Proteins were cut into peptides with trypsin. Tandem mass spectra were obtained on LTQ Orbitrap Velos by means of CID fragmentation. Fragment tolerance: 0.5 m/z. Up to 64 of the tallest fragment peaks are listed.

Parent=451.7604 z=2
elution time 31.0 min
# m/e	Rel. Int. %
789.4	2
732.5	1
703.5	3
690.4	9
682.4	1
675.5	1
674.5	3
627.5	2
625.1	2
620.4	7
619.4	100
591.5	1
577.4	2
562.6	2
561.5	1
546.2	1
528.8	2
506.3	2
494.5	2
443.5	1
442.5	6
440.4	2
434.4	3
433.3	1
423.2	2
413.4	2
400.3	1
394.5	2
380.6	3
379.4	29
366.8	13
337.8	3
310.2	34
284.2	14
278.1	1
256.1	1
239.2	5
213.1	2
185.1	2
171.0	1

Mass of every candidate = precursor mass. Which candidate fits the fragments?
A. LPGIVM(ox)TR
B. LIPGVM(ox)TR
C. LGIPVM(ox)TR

Option C.

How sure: secure
Fragment matches: [(619.4, "y5"), (310.2, "y5(2+)"), (284.2, "b3"), (366.8, "y6(2+)"), (620.4, "y5 iso1"), (789.4, "y7"), (423.2, "y3")]